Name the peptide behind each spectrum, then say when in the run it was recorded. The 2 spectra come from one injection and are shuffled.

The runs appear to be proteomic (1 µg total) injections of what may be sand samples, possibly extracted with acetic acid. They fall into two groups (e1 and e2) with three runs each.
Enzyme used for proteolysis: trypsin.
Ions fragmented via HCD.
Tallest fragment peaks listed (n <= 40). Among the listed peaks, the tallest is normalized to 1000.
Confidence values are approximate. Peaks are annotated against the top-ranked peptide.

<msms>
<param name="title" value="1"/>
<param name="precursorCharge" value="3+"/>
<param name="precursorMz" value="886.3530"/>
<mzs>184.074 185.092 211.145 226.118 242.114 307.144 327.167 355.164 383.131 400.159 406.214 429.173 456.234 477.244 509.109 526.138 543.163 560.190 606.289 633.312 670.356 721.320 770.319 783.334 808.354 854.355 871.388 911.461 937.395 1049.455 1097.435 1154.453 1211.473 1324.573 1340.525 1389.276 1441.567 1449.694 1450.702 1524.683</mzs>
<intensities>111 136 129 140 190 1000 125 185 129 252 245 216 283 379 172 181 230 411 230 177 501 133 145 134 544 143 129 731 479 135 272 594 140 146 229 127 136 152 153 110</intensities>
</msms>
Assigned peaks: 211.145: PL internal, 307.144: y2, 383.131: b4-NH3, 400.159: b4, 406.214: y3, 477.244: y4, 543.163: b5-NH3, 560.190: b5, 606.289: y5, 721.320: y6, 770.319: b7, 808.354: y7, 854.355: b8-NH3, 871.388: b8, 937.395: y8, 1097.435: y9, 1154.453: y10, 1340.525: y12, 1441.567: y13
Proposed peptides:
1. GNNNC[+57.0215]PLTSEETGEGC[+57.0215]ESDEAVC[+57.0215]K - 0.99
Retention time: 28.5 min

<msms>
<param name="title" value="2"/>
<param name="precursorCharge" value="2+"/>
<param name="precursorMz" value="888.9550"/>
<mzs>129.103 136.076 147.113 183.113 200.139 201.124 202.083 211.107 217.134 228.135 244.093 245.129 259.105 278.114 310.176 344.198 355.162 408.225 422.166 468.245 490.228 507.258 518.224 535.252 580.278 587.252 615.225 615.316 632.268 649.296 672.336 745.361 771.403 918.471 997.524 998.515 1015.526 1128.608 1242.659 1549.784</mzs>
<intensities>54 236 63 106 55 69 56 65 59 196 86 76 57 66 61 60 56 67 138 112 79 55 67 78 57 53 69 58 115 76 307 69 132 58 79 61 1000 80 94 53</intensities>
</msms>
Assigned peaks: 129.103: y1-H2O, 136.076: Y immonium, 147.113: y1, 200.139: a2, 202.083: NS internal, 211.107: b2-NH3, 217.134: PF-CO internal, 228.135: b2, 245.129: PF internal, 259.105: NSG internal, 278.114: YN internal, 310.176: y2, 344.198: PFV internal, 355.162: b4-NH3, 422.166: NSGY internal, 468.245: y4, 507.258: a5, 518.224: b5-NH3, 535.252: b5, 615.316: y5, 632.268: b6-NH3, 649.296: b6, 672.336: y6, 771.403: y7, 918.471: y8, 997.524: y9-H2O, 1015.526: y9, 1128.608: y10, 1242.659: y11, 1549.784: y14
Proposed peptides:
1. LNSGYNIPFVGFGTYK - 0.99
Retention time: 66.4 min